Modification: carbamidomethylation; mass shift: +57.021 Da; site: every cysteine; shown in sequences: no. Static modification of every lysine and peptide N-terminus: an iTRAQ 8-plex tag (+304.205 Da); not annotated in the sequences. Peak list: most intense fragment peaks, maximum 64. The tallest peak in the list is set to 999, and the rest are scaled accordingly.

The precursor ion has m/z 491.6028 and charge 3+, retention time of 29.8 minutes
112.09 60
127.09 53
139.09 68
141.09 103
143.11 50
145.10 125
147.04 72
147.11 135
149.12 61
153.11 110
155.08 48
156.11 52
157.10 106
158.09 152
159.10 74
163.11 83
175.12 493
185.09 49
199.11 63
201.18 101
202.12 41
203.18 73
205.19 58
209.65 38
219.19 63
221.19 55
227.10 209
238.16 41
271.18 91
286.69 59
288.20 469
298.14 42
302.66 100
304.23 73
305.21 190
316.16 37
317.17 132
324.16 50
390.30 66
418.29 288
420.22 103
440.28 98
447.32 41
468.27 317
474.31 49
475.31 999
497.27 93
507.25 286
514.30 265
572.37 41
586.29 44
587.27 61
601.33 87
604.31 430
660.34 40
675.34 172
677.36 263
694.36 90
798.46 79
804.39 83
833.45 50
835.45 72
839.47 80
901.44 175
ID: LGPPEAPSSTGR (high, 99%)
Mods: only the fixed ones | Monoisotopic mass: 1471.7938 Da | Mass error: -4.9 ppm | Intensity explained: 51% | Backbone bonds with an ion: 9 of 11 | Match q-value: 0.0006 | Neutral mass: 1471.787 Da | Order not shown by the fragments: S9-G11
Explained peaks:
112.09 → Imm-R-NH3
127.09 → internal GP-CO
155.08 → internal GP
157.10 → internal PS-CO
158.09 → y1-NH3
175.12 → y1
185.09 → internal PS
199.11 → internal PE-CO
227.10 → internal PE
302.66 → y6++
316.16 → y3-NH3
324.16 → internal PPE
418.29 → b1
420.22 → y4
447.32 → a2
475.31 → b2
507.25 → y5
572.37 → b3
586.29 → y6-H2O
587.27 → y6-NH3
604.31 → y6
675.34 → y7
798.46 → b5
804.39 → y8
901.44 → y9

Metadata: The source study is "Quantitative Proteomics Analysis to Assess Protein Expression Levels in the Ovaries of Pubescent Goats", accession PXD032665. Organism of origin: Capra hircus. enzyme=trypsin. The spectra were recorded on Q Exactive HF.